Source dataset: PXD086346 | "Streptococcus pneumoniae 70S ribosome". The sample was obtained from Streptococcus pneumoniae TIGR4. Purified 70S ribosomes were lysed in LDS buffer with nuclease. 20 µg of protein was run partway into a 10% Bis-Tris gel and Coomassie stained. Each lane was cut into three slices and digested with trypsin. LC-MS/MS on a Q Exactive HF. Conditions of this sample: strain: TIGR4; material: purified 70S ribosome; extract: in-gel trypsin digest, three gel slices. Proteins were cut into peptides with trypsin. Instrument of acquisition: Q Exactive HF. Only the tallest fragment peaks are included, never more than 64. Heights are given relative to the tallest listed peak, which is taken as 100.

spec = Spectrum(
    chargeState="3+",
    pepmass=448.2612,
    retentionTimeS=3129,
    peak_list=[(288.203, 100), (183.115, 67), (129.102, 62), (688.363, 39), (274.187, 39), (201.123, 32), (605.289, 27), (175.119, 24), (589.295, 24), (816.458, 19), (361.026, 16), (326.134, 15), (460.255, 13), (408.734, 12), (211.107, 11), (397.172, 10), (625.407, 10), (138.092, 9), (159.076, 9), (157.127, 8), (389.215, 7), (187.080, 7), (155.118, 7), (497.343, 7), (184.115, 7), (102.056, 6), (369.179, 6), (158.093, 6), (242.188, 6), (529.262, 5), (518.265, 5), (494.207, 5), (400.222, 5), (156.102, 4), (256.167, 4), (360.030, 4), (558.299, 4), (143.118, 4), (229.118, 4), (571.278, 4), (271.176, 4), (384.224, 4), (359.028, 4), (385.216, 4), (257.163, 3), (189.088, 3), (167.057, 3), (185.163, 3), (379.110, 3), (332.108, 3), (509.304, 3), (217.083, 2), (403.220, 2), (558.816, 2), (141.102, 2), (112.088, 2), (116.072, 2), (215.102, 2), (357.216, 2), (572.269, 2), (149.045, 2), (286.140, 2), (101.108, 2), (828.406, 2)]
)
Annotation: 101.108 [a1] | 102.056 [immonium E] | 112.088 [immonium R-NH3] | 158.093 [y1-NH3] | 175.119 [y1] | 242.188 [b2] | 257.163 [y2-NH3] | 274.187 [y2] | 389.215 [y3] | 497.343 [b5] | 518.265 [y4] | 605.289 [y5] | 625.407 [b7]
Proposed peptide: KILAAAGISEDVR (confidence 99%)
Formula: C58H103N17O19
Precursor mass error: +0.1 ppm
Share of listed intensity explained: 20%
Cleavages seen: 8 of 12
Taxon: Streptococcus pneumoniae
Likely co-fragmented peptide: EVDAIKVEGDLR/3 at m/z 448.58, with 229.118 [b2] | 288.203 [y2] | 460.255 [y4] | 589.295 [y5] | 688.363 [y6] | 816.458 [y7]